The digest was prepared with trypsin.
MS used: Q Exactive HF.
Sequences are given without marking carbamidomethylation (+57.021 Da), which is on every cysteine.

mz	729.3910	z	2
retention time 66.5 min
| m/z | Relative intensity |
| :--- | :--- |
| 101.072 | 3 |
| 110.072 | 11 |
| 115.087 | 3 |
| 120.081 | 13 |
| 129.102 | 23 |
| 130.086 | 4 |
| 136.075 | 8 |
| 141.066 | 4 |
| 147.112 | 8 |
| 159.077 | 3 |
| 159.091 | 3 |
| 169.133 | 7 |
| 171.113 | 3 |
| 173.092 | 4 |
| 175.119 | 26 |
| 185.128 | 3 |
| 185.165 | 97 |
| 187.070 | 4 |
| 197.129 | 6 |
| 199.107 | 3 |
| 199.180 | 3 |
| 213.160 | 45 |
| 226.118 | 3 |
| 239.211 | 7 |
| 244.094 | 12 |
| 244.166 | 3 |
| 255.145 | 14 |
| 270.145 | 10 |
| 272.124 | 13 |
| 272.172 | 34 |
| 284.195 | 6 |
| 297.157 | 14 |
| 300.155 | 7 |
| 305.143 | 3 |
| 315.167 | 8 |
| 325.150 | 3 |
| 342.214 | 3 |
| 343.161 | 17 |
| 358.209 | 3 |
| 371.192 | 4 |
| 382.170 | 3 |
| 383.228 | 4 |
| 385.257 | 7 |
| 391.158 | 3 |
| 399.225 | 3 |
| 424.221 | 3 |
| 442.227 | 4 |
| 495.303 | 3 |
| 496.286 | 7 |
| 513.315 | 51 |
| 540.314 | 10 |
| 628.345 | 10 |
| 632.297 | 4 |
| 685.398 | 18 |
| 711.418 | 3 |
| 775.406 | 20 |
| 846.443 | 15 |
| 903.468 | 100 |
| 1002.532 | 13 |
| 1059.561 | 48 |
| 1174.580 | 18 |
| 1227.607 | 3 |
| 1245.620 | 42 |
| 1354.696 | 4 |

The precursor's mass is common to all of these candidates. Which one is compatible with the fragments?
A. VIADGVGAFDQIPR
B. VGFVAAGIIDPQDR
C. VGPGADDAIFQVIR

Selected: A, VIADGVGAFDQIPR.

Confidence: 99%
Fragment assignments:
y1: 175.119
y2: 272.172
y3: 385.257
y4: 513.315
y5: 628.345
y6: 775.406
y7: 846.443
y8: 903.468
y9: 1002.532
y10: 1059.561
y11: 1174.580
y12: 1245.620
b2: 213.160
b3: 284.195
b4: 399.225
y2-17: 255.145
y4-18: 495.303
y4-17: 496.286
y12-18: 1227.607
a2: 185.165
int AD-28: 159.077
int IA: 185.128
int AD: 187.070
int DQ: 244.094
int DGV: 272.124
int IAD: 300.155
int ADGV: 343.161
Imm-Q: 101.072
Imm-F: 120.081